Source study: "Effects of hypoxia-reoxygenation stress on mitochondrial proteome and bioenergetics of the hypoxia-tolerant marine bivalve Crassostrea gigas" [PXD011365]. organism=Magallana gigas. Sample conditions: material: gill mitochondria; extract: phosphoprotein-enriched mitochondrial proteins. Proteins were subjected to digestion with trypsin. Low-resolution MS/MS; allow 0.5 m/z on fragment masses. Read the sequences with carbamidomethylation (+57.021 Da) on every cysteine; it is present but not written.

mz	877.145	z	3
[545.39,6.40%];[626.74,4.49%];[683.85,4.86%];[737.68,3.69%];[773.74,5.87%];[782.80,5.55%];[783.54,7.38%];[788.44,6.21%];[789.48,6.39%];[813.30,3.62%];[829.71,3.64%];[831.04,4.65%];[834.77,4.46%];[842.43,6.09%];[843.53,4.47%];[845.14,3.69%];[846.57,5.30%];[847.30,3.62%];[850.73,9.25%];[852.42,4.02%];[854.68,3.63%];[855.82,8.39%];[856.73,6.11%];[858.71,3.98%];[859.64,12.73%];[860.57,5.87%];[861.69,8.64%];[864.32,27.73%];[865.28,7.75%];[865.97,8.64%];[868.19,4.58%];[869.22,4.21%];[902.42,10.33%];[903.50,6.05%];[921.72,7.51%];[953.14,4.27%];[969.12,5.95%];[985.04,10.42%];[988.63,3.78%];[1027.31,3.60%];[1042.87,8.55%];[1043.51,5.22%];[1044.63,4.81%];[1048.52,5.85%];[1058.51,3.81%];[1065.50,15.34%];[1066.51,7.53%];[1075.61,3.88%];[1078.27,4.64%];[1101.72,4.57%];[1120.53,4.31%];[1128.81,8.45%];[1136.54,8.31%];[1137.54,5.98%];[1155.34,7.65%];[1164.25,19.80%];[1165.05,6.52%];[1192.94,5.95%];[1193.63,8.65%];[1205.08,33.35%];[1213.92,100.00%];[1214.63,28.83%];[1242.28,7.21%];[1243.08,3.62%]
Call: KVPLSTVLATEILQAYNNEGNAVGK
Assignment confidence: 99%
Elemental formula: C116H193N31O38
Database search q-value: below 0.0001
Order not fixed by the main ion series: K1-V7, L8-Q14, N18-E19, G20-N21, G24-K25
Peak assignments: y6 (545.39), y8 (788.44), b16^2 (864.32), y9 (902.42), y9 iso1 (903.50), y18^2 (953.14), b19^2 (1042.87), y10 (1065.50), y10 iso1 (1066.51), b21^2 (1128.81), y11 (1136.54), y11 iso1 (1137.54), b22^2 (1164.25), b23-H2O^2 or b23-NH3^2 (1205.08), b23^2 (1213.92)